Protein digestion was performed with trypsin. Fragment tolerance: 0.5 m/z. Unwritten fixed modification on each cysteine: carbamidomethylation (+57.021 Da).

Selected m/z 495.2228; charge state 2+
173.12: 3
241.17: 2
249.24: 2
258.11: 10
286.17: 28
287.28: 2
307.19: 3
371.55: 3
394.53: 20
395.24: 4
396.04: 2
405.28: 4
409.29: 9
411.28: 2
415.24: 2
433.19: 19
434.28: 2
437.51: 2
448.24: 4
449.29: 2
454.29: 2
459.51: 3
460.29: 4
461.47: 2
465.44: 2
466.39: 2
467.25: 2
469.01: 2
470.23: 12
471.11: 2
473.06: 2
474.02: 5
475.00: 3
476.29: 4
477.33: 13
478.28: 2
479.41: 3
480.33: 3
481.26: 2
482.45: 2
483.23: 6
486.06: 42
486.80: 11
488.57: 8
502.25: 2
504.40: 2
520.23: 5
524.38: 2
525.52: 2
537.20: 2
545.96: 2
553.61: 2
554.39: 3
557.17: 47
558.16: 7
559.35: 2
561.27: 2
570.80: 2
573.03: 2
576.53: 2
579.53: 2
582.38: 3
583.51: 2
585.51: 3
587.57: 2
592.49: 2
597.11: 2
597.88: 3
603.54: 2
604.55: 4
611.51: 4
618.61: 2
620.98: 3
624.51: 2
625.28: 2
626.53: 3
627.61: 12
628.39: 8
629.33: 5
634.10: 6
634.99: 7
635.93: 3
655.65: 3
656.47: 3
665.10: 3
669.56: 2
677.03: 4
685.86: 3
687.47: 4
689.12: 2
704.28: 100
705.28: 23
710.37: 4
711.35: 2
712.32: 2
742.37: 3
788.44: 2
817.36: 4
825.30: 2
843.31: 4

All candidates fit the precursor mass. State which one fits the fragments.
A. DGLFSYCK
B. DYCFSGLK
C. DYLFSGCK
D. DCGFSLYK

The peptide is DGLFSYCK (A). The counts of b and y ions that match are 12 for A, 3 for B, 6 for C and 3 for D.

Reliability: very high
Peak labels: [(307.19, "y2"), (470.23, "y3"), (557.17, "y4"), (704.28, "y5"), (817.36, "y6"), (409.29, "y6++"), (173.12, "b2"), (286.17, "b3"), (433.19, "b4"), (520.23, "b5"), (843.31, "b7"), (415.24, "b4-H2O"), (502.25, "b5-H2O"), (825.30, "b7-H2O"), (258.11, "a3"), (486.06, "p-H2O++"), (434.28, "b4 isotope"), (471.11, "y3 isotope"), (558.16, "y4 isotope"), (705.28, "y5 isotope")]